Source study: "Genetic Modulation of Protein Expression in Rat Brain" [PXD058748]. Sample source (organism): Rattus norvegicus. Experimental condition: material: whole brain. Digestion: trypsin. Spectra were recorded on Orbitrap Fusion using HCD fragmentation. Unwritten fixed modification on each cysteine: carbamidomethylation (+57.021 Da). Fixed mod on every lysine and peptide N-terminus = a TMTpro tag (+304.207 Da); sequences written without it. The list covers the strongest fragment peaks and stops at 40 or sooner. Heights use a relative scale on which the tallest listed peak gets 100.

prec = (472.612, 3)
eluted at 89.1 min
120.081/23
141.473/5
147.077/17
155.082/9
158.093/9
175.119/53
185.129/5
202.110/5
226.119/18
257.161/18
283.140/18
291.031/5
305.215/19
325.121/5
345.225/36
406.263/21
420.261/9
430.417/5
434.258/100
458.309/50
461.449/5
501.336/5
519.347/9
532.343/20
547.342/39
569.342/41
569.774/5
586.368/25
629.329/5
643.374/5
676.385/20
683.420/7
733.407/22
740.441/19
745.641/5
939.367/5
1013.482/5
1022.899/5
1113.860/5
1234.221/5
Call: ELEGPQIAVR (confidence 99%)
PTMs: only the fixed ones
Molecular formula: C56[13C]7H107N15[15N]2O19
Monoisotopic mass: 1414.8105 Da
Explained intensity: 79%
Bonds covered: 8 of 9
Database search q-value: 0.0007
Precursor neutral mass: 1414.814 Da
Peak annotations: 175.119 [y1] | 345.225 [y3] | 458.309 [y4] | 586.368 [y5] | 683.420 [y6] | 740.441 [y7] | 434.258 [b1] | 547.342 [b2] | 676.385 [b3] | 733.407 [b4] | 158.093 [y1-NH3] | 257.161 [y2-NH3] | 569.342 [y5-NH3] | 406.263 [a1] | 519.347 [a2] | 155.082 [int GP] | 185.129 [int IA] | 226.119 [int PQ] | 283.140 [int GPQ] | 305.215 [intact tag]